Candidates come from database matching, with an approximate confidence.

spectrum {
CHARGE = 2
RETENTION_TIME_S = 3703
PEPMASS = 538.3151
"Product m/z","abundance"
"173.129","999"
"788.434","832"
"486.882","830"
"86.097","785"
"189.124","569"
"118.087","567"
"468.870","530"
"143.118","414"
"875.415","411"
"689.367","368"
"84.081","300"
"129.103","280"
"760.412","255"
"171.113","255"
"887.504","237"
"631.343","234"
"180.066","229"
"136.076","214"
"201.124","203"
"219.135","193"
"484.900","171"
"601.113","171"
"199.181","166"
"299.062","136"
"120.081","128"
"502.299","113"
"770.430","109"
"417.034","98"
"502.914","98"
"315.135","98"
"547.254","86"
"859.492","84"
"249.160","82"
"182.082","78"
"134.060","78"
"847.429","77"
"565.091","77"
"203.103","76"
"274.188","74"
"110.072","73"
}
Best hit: KIMATSGVVAV [good]
Mass error: +4.6 ppm
Intensity explained: 37%
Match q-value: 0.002
Order taken from the database: K1-G7
Ions assigned: imm(K-NH3) at 84.081 | imm(L/I) at 86.097 | y1 at 118.087 | y2-H2O at 171.113 | y2 at 189.124 | b7 at 689.367 | b8-H2O at 770.430 | b8 at 788.434 | b9 at 887.504

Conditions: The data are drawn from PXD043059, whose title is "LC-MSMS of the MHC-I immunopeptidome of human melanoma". Sampled organism(s): Homo sapiens. The analysis was done without digesting the sample with a protease. Tandem mass spectra were obtained on orbitrap.